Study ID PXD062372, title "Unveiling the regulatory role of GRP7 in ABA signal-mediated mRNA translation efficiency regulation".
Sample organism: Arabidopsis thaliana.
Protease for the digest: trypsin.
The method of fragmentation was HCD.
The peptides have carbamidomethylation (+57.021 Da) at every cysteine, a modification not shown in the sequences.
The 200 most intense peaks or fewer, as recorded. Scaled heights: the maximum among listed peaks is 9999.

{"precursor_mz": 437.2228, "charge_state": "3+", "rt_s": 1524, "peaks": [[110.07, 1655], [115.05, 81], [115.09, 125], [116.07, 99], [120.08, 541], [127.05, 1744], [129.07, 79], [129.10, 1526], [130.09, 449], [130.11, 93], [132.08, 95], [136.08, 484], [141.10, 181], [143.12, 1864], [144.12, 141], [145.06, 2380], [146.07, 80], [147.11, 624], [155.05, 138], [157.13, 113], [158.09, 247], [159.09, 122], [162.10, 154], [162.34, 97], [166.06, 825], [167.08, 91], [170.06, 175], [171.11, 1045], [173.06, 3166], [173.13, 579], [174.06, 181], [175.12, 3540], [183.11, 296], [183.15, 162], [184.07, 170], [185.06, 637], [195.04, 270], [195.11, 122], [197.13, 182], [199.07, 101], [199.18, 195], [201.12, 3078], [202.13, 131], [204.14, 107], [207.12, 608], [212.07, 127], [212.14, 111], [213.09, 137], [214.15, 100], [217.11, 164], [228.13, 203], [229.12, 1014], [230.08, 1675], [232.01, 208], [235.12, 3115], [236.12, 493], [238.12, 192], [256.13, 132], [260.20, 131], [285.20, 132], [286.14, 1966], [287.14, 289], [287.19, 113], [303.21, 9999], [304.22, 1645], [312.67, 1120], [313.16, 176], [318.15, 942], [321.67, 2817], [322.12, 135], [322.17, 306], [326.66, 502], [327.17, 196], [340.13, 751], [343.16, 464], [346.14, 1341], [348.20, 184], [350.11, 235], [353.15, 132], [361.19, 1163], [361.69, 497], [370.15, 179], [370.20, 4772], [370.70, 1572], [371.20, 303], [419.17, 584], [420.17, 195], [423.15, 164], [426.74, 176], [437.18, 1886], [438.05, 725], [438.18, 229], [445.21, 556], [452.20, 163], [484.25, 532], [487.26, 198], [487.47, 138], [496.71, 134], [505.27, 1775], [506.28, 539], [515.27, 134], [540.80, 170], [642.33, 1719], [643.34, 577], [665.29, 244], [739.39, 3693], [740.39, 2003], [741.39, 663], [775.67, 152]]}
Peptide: DGGLDIPHSDKR
Conf.: 99%
Other contenders: nothing close
PTMs: none | Backbone bonds with an ion: 9 of 11 | Cleavage: one end was not made by the enzyme
Explained peaks:
ion	m/z
y1	175.12
y2	303.21
y4	505.27
y5	642.33
y5++	321.67
y6	739.39
y6++	370.20
y7++	426.74
y8++	484.25
y9++	540.80
b2	173.06
b3	230.08
b4	343.16
y1-NH3	158.09
y2-H2O	285.20
y4-H2O	487.26
y5-H2O++	312.67
y6-H2O++	361.19
b2-H2O	155.05
b3-H2O	212.07
a2	145.06
int(GG)	115.05
int(GL-CO)	143.12
int(GL)	171.11
int(LD-CO)	201.12
int(PH-CO)	207.12
int(GGL)	228.13
int(LD)	229.12
int(PH)	235.12
int(GLD)	286.14
int(HSD-H2O)	322.12
int(HSD)	340.13
int(PHSD)	437.18
imm. H	110.07
int(GL-CO) iso1	144.12
a2 iso1	146.07
b2 iso1	174.06
int(LD-CO) iso1	202.13
int(PH) iso1	236.12
int(GLD) iso1	287.14
y2 iso1	304.22
y5-H2O++ iso1	313.16
y5++ iso1	322.17
y6-H2O++ iso1	361.69
y6++ iso1	370.70
y6++ iso2	371.20
int(PHSD) iso1	438.18
y4 iso1	506.28
y5 iso1	643.34
y6 iso1	740.39
y6 iso2	741.39